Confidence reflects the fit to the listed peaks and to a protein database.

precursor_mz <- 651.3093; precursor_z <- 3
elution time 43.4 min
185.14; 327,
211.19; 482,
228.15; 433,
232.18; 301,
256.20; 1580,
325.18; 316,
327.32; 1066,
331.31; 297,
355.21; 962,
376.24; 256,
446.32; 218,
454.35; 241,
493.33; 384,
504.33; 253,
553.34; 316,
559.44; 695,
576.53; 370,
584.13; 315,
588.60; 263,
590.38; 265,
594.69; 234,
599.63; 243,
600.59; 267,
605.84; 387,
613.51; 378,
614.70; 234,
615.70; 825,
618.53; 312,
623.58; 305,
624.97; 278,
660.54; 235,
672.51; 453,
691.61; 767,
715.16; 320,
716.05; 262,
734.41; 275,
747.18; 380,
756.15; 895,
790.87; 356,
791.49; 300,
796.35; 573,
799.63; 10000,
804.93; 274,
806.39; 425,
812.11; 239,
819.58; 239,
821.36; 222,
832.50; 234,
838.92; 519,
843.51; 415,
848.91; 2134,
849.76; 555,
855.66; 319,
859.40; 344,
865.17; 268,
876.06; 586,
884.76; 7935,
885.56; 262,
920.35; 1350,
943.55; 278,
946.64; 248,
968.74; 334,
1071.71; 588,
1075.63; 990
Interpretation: LAAVSETEAHFYEQNSR
How sure: almost certain
Other contenders: nothing close
Modifications: none
Share of listed intensity explained: 62%
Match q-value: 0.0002
Source protein: N-acetyl-alpha-glucosaminidase (NAGLU, A0AC11CHM5)
Protein positions: 627-643
Species: Ovis aries
Order not shown by the fragments: E6-T7, E8-H10, Y12-Q14, N15-R17
Explained peaks:
| m/z | ion |
|---|---|
| 185.14 | b_2 |
| 228.15 | a_3 |
| 256.20 | b_3 |
| 327.32 | a_4 |
| 355.21 | b_4 |
| 376.24 | y_3 |
| 553.34 | b_6-18 |
| 672.51 | b_7 |
| 756.15 | y_12(2+) |
| 796.35 | y_6 |
| 799.63 | y_13(2+) |
| 848.91 | y_14(2+) |
| 884.76 | y_15(2+) |
| 920.35 | y_16(2+) |
| 943.55 | y_7 |

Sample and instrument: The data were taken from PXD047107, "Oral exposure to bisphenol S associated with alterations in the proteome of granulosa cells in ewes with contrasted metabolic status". The sample is from Ovis aries. Conditions of this sample: strain: Ile-de-France; material: granulosa cells from preovulatory follicles; fraction: gel band 1. The proteins underwent trypsin digestion. Instrument | LTQ Orbitrap Velos. Fragment masses are of low resolution, good to about 0.5 m/z.